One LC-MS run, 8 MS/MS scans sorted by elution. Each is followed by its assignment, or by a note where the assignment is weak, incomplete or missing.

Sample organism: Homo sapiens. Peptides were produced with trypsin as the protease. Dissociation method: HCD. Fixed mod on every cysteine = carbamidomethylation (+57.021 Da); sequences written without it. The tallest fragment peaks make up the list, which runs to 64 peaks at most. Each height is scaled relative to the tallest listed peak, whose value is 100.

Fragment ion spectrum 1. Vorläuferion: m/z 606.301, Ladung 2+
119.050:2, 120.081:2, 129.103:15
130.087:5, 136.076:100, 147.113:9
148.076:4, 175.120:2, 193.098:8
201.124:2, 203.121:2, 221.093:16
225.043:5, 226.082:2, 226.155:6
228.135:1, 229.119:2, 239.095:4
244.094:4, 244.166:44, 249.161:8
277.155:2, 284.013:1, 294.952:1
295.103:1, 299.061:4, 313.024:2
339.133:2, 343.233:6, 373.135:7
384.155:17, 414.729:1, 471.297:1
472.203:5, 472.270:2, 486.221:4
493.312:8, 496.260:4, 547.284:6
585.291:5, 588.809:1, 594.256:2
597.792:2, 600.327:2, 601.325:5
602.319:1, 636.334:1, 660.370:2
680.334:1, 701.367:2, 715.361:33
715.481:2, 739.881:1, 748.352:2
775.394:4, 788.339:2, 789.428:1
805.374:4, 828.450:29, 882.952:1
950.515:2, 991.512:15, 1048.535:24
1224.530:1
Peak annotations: 129.103 = y1-H2O | 130.087 = y1-NH3 | 136.076 = imm(Y) | 147.113 = y1 | 193.098 = a2 | 201.124 = Q(+0.98)V-CO internal | 221.093 = b2 | 226.082 = NE-H2O internal | 226.155 = y2-H2O | 228.135 = LN internal | 229.119 = Q(+0.98)V internal | 244.094 = NE internal | 244.166 = y2 | 249.161 = YL-CO internal | 277.155 = YL internal | 343.233 = y3 | 373.135 = NEQ(+0.98) internal | 384.155 = b3 | 414.729 = y7²⁺ | 472.203 = NEQ(+0.98)V internal | 486.221 = LNEQ(+0.98) internal | 496.260 = y8²⁺ | 594.256 = b5-NH3 | 597.792 = precursor-NH3²⁺ | 601.325 = y5 | 715.361 = y6 | 828.450 = y7 | 991.512 = y8 | 1048.535 = y9
Putative peptide: YGYLNEQ(+0.98)VPK [favoured, 75%] or YGYLN(+0.98)EQVPK [outside chance, 20%]
These differ only in where the modification sits.
Species: Homo sapiens
Measured neutral mass: 1210.587 Da

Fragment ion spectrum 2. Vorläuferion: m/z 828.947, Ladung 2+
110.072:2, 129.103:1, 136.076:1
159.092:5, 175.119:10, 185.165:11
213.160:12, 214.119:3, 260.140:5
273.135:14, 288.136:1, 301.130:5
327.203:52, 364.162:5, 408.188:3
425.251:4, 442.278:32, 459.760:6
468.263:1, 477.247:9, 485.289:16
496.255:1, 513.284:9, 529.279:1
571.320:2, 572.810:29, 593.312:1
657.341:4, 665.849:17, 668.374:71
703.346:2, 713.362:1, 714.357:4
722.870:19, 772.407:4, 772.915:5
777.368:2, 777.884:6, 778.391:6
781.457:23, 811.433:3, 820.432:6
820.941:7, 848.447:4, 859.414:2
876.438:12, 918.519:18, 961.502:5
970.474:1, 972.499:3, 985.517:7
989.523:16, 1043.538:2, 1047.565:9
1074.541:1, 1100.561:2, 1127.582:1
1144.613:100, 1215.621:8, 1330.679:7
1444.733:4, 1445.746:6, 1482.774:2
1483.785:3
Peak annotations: 110.072 = imm(H) | 159.092 = imm(W) | 175.119 = y1 | 185.165 = a2 | 213.160 = b2 | 214.119 = VN internal | 273.135 = NW-CO internal | 301.130 = NW internal | 327.203 = b3 | 364.162 = PEH internal | 425.251 = y4-NH3 | 442.278 = y4 | 459.760 = y8²⁺ | 477.247 = PEHL internal | 485.289 = a4 | 496.255 = b4-NH3 | 513.284 = b4 | 571.320 = y5 | 572.810 = y10²⁺ | 593.312 = b5-NH3 | 657.341 = y11-NH3²⁺ | 665.849 = y11²⁺ | 668.374 = y6 | 703.346 = PEHLPE internal | 714.357 = y12-NH3²⁺ | 722.870 = y12²⁺ | 772.407 = y13²⁺ | 772.915 = y13²⁺ M+1 | 781.457 = y7 | 820.432 = precursor-NH3²⁺ | 820.941 = precursor-NH3²⁺ M+1 | 848.447 = a7 | 859.414 = b7-NH3 | 876.438 = b7 | 918.519 = y8 | 972.499 = b8-NH3 | 989.523 = b8 | 1047.565 = y9 | 1127.582 = y10-NH3 | 1144.613 = y10 | 1215.621 = b10 | 1444.733 = y12 | 1445.746 = y12 M+1 | 1482.774 = b13
Putative peptide: LVNWPEHLPEPAVR [secure, 99%]
Backbone bonds with an ion: 11 of 13
Species: Homo sapiens
Measured neutral mass: 1655.879 Da
Order taken from the database: P11-V13

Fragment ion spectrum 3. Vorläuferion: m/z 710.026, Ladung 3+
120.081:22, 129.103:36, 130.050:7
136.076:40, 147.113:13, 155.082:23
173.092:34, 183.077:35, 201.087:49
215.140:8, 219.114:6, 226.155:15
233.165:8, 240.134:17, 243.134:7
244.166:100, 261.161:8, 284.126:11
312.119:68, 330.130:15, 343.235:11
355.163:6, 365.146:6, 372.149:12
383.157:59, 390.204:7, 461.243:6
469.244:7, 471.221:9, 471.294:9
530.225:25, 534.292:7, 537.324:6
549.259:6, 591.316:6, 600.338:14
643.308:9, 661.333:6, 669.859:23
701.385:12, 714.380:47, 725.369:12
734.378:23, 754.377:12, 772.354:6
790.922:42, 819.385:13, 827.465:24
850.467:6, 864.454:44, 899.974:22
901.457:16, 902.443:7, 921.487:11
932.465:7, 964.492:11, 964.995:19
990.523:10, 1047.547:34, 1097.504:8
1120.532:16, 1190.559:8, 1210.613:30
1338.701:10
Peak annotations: 120.081 = imm(F) | 129.103 = y1-H2O | 136.076 = imm(Y) | 147.113 = y1 | 173.092 = a2 | 183.077 = b2-H2O | 201.087 = b2 | 215.140 = LE-CO internal | 219.114 = AF internal | 226.155 = y2-H2O | 233.165 = FL-CO internal | 243.134 = LE internal | 244.166 = y2 | 261.161 = FL internal | 312.119 = b3-H2O | 330.130 = b3 | 343.235 = y3 | 372.149 = NEQ internal | 383.157 = b4-H2O | 390.204 = FLE internal | 461.243 = EAFL internal | 471.221 = NEQV internal | 471.294 = y4 | 530.225 = b5-H2O | 534.292 = LEKY internal | 600.338 = y5 | 643.308 = b6-H2O | 669.859 = y11²⁺ | 714.380 = y6 | 725.369 = y12-H2O²⁺ | 734.378 = y12²⁺ | 772.354 = b7-H2O | 790.922 = y13²⁺ | 827.465 = y7 | 864.454 = y14²⁺ | 899.974 = y15²⁺ | 964.492 = y16²⁺ | 964.995 = y16²⁺ M+1 | 990.523 = y8 | 1047.547 = y9 | 1120.532 = b10-H2O | 1210.613 = y10 | 1338.701 = y11
Putative peptide: EAEAFLEKYGYLNEQVPK [secure, 99%]
Backbone bonds with an ion: 16 of 17
Species: Homo sapiens
Measured neutral mass: 2127.056 Da
Order taken from the database: E1-A2

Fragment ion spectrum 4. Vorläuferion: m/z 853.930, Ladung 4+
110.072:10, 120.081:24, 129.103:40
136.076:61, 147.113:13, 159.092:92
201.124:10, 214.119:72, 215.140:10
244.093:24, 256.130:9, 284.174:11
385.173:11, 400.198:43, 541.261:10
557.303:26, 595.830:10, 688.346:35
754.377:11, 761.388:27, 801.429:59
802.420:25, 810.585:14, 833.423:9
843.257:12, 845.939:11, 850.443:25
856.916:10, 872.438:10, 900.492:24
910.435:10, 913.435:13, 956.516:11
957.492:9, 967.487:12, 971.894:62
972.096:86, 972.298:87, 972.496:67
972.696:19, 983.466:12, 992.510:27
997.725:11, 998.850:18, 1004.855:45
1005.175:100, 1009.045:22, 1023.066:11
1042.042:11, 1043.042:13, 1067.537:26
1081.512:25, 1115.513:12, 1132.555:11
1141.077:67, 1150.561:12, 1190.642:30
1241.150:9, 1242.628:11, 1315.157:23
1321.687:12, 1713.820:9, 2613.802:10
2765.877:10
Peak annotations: 110.072 = imm(H) | 120.081 = imm(F) | 129.103 = y1-H2O | 136.076 = imm(Y) | 147.113 = y1 | 159.092 = imm(W) | 201.124 = SL internal | 214.119 = b2 | 256.130 = PGT internal | 284.174 = y2 | 385.173 = PGTE internal | 400.198 = b3 | 557.303 = y5 | 688.346 = y6 | 801.429 = y7 | 856.916 = y14²⁺ | 900.492 = y8 | 913.435 = b8-H2O | 972.496 = y26³⁺ | 1004.855 = y27³⁺ | 1042.042 = y18²⁺ | 1132.555 = y20-NH3²⁺ | 1141.077 = y20²⁺ | 1241.150 = y22²⁺
Putative peptide: VNWPGTEFSLPTTGVLYKEDNYVIMTTAHK via the M+1 peak [probable, 90%]
Backbone bonds with an ion: 13 of 29
Species: Homo sapiens
Measured neutral mass: 3411.691 Da (M+1 peak)
Order taken from the database: V1-N2, G5-F8, S9-L10, P11-T12, T13-L16, Y17-Y22, T26-A28

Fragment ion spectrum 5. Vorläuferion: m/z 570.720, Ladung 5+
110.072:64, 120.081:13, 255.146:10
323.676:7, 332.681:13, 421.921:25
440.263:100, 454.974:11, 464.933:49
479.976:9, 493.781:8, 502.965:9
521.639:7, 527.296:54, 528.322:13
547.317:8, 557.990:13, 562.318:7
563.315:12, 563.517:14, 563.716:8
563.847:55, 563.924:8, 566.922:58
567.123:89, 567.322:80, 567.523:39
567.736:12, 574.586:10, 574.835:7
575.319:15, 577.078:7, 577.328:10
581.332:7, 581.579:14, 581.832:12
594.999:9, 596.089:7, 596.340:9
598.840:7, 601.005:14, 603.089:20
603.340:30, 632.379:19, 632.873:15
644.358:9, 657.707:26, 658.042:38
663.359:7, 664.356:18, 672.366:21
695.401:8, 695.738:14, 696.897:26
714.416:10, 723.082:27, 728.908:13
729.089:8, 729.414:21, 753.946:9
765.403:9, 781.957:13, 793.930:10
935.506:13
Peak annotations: 110.072 = imm(H) | 120.081 = imm(F) | 255.146 = y2-NH3 | 323.676 = y6-H2O²⁺ | 332.681 = y6²⁺ | 421.921 = b11³⁺ | 440.263 = y4 | 464.933 = b12³⁺ | 521.639 = b14³⁺ | 527.296 = y5 | 528.322 = b9²⁺ | 563.847 = b10²⁺ | 566.922 = precursor-H2O⁵⁺ | 567.123 = precursor-NH3⁵⁺ | 567.322 = b15³⁺ | 575.319 = y11²⁺ | 601.005 = b16³⁺ | 632.379 = b11²⁺ | 657.707 = b18³⁺ | 658.042 = b18³⁺ M+1 | 663.359 = y13-H2O²⁺ | 664.356 = y6 | 672.366 = y13²⁺ | 695.401 = b19³⁺ | 695.738 = b19³⁺ M+1 | 696.897 = b12²⁺ | 728.908 = y14²⁺ | 729.089 = b20³⁺ | 729.414 = y14²⁺ M+1 | 765.403 = y7 | 781.957 = b14²⁺ | 935.506 = y9
Putative peptide: RGRNLFVVLAHEIGHTLGLTHSPAPR via the M+1 peak [probable, 90%]
Backbone bonds with an ion: 14 of 25
Species: Homo sapiens
Measured neutral mass: 2848.564 Da (M+1 peak)
Order taken from the database: R1-L9, P23-R26

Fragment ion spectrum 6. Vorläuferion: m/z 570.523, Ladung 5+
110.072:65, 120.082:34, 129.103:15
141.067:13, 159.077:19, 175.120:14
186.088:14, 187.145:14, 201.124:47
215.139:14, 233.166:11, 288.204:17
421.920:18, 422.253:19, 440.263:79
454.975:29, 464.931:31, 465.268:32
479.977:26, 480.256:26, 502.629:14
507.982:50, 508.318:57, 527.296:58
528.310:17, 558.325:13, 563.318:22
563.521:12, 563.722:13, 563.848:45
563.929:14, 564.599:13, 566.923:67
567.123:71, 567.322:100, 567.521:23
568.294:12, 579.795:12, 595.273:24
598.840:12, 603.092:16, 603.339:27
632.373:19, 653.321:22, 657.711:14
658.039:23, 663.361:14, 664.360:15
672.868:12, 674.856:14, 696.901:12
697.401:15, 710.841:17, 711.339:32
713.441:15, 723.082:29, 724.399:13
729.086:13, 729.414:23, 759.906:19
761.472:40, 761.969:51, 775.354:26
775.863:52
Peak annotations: 110.072 = imm(H) | 120.082 = imm(F) | 175.120 = y1 | 187.145 = TL-CO internal | 215.139 = TL internal | 421.920 = b11³⁺ | 422.253 = b7²⁺ | 440.263 = y4 | 464.931 = b12³⁺ | 465.268 = b12³⁺ M+1 | 502.629 = b13³⁺ | 527.296 = y5 | 563.848 = b10²⁺ | 566.923 = precursor-H2O⁵⁺ | 567.123 = precursor-NH3⁵⁺ | 567.322 = b15³⁺ | 632.373 = b11²⁺ | 657.711 = b18³⁺ | 663.361 = y13-H2O²⁺ | 664.360 = y6 | 696.901 = b12²⁺ | 697.401 = b12²⁺ M+1 | 729.086 = b20³⁺ | 729.414 = b20³⁺ M+1
Putative peptide: RGRNLFVVLAHEIGHTLGLTHSPAPR [probable, 90%]
Backbone bonds with an ion: 11 of 25
Species: Homo sapiens
Measured neutral mass: 2847.579 Da
Order taken from the database: R1-V7, V8-A10, G14-H15, T16-G18, L19-T20, P23-P25

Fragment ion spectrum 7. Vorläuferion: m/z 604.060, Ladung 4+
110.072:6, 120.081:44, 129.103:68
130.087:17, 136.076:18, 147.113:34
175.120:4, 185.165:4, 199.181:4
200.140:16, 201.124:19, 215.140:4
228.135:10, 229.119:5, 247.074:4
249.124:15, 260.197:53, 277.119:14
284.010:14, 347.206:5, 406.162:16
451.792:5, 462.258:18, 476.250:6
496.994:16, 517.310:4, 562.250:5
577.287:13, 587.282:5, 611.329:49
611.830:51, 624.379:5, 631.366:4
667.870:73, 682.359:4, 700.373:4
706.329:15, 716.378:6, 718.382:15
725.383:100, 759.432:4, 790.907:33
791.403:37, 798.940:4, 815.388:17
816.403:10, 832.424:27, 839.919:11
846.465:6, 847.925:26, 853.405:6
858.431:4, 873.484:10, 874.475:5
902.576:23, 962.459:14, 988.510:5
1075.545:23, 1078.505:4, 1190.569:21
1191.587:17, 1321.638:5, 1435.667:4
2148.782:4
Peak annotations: 120.081 = imm(F) | 129.103 = y1-H2O | 130.087 = y1-NH3 | 147.113 = y1 | 200.140 = b2 | 347.206 = b3 | 406.162 = FEE internal | 476.250 = b4 | 587.282 = b5-H2O | 611.830 = y10²⁺ | 700.373 = b6-H2O | 718.382 = b6 | 791.403 = b13²⁺ | 815.388 = b7-NH3 | 832.424 = b7 | 839.919 = y14-NH3²⁺ | 962.459 = b16-H2O²⁺ | 1078.505 = b9 | 1191.587 = b10 | 1321.638 = b11-NH3
Putative peptide: AKFEELNMDLFRSTMKPVQ(+0.98)K [probable, 90%]
Backbone bonds with an ion: 9 of 19
Species: Homo sapiens
Measured neutral mass: 2412.211 Da
Order taken from the database: A1-K2, E5-L6, M8-D9, F11-S13, T14-Q19

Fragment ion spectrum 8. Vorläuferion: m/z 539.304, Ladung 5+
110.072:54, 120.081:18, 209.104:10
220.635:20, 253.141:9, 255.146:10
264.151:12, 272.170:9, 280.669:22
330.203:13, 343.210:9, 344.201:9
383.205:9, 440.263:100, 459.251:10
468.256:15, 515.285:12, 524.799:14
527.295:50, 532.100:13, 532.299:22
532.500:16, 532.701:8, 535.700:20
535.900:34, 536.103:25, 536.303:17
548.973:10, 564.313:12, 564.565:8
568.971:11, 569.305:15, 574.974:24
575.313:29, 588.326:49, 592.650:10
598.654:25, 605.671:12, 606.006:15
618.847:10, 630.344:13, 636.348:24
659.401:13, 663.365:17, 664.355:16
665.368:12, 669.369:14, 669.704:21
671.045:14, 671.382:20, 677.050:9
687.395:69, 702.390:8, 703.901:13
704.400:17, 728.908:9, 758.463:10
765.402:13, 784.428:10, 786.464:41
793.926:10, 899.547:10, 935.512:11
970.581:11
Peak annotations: 110.072 = imm(H) | 120.081 = imm(F) | 209.104 = AH internal | 220.635 = y4²⁺ | 255.146 = y2-NH3 | 264.151 = y5²⁺ | 272.170 = y2 | 343.210 = y3 | 344.201 = b6²⁺ | 383.205 = y7²⁺ | 440.263 = y4 | 459.251 = y9-H2O²⁺ | 468.256 = y9²⁺ | 515.285 = b14³⁺ | 524.799 = y10²⁺ | 527.295 = y5 | 535.700 = precursor-H2O⁵⁺ | 535.900 = precursor-NH3⁵⁺ | 536.103 = precursor-NH3⁵⁺ M+1 | 536.303 = precursor-NH3⁵⁺ M+2 | 548.973 = b15³⁺ | 574.974 = y16³⁺ | 575.313 = y16³⁺ M+1 | 588.326 = b5 | 598.654 = y17³⁺ | 605.671 = b17³⁺ | 606.006 = b17³⁺ M+1 | 618.847 = b11²⁺ | 636.348 = y18³⁺ | 659.401 = a6 | 663.365 = y13-H2O²⁺ | 664.355 = y6 | 669.369 = y19³⁺ | 669.704 = y19³⁺ M+1 | 677.050 = b19³⁺ | 687.395 = b6 | 702.390 = y20³⁺ | 703.901 = b13²⁺ | 704.400 = b13²⁺ M+1 | 728.908 = y14²⁺ | 758.463 = a7 | 765.402 = y7 | 784.428 = y15-H2O²⁺ | 786.464 = b7 | 899.547 = b8 | 935.512 = y9 | 970.581 = b9
Putative peptide: GRNLFVVLAHEIGHTLGLTHSPAPR [secure, 99%]
Backbone bonds with an ion: 17 of 24
Species: Homo sapiens
Measured neutral mass: 2691.484 Da
Order taken from the database: G1-F5, H10-E11, I12-G13, P24-R25